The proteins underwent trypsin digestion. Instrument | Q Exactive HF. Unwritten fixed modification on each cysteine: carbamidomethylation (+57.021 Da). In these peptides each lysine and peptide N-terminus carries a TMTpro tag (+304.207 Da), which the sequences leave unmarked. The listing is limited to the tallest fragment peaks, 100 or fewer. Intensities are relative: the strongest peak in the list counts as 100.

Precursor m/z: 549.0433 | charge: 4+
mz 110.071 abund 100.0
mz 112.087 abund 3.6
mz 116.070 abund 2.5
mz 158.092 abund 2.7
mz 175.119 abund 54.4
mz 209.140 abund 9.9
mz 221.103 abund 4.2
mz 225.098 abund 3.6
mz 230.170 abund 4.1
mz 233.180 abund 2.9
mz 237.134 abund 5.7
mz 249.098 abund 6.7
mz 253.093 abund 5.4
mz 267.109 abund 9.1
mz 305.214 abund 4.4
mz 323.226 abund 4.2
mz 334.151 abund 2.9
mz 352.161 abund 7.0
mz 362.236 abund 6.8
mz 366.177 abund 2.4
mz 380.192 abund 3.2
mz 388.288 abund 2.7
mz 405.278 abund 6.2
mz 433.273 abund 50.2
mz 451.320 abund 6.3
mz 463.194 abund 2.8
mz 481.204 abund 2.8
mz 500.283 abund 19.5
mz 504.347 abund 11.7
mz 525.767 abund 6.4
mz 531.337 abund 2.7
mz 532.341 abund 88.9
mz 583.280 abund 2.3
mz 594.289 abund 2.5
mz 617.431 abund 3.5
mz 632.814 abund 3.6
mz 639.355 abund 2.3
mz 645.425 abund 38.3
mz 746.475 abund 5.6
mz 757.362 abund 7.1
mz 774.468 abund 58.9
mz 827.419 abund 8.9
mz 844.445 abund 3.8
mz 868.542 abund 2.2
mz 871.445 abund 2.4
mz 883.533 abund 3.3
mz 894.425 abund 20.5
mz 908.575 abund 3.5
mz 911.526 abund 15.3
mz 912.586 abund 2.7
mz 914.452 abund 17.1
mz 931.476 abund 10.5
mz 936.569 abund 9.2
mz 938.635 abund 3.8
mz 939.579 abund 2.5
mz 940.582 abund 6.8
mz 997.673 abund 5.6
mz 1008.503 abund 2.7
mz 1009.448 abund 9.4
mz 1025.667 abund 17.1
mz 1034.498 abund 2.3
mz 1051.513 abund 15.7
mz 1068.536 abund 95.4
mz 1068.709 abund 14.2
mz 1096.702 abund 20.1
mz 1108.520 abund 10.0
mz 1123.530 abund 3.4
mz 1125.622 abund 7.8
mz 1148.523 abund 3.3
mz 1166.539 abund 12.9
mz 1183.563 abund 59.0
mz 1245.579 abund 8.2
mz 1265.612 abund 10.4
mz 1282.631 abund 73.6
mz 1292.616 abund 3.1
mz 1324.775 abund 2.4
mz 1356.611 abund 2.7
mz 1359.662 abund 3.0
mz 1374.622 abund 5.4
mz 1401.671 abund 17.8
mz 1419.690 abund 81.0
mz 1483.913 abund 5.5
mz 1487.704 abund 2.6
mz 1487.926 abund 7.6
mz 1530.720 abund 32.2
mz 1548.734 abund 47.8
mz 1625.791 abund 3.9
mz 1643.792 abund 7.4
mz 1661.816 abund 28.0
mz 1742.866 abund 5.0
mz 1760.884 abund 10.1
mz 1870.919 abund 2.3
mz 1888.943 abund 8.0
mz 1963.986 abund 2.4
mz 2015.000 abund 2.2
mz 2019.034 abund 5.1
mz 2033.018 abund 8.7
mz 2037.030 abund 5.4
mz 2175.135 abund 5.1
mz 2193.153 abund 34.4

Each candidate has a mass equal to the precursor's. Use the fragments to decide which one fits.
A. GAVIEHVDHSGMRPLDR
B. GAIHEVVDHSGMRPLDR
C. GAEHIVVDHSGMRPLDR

Final answer: A, GAVIEHVDHSGMRPLDR. b and y ions matched to peaks: 19 for A, 13 for B and 13 for C.

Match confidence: secure
Assignments:
m/z 110.071: Imm-H
m/z 112.087: Imm-R-NH3
m/z 158.092: y(1)-NH3
m/z 175.119: y(1)
m/z 209.140: int HV-CO
m/z 225.098: int HS
m/z 237.134: int HV
m/z 249.098: int EH-H2O
m/z 253.093: int DH
m/z 267.109: int EH
m/z 305.214: tag ion
m/z 352.161: int HVD
m/z 362.236: b(1)
m/z 366.177: int EHV
m/z 380.192: int IEH
m/z 405.278: a(2)
m/z 433.273: b(2)
m/z 481.204: int EHVD
m/z 500.283: y(4)
m/z 504.347: a(3)
m/z 525.767: y(9)-H2O²⁺
m/z 532.341: b(3)
m/z 583.280: y(10)-H2O²⁺
m/z 617.431: a(4)
m/z 632.814: y(11)-H2O²⁺
m/z 639.355: y(5)-NH3
m/z 645.425: b(4)
m/z 746.475: a(5)
m/z 774.468: b(5)
m/z 827.419: y(7)-NH3
m/z 844.445: y(7)
m/z 883.533: a(6)
m/z 911.526: b(6)
m/z 914.452: y(8)-NH3
m/z 931.476: y(8)
m/z 1051.513: y(9)-NH3
m/z 1068.536: y(9)
m/z 1125.622: b(8)
m/z 1166.539: y(10)-NH3
m/z 1183.563: y(10)
m/z 1265.612: y(11)-NH3
m/z 1282.631: y(11)
m/z 1401.671: y(12)-H2O
m/z 1419.690: y(12)
m/z 1530.720: y(13)-H2O
m/z 1548.734: y(13)
m/z 1643.792: y(14)-H2O
m/z 1661.816: y(14)
m/z 1742.866: y(15)-H2O
m/z 1760.884: y(15)
m/z 2019.034: b(16)
m/z 2193.153: prec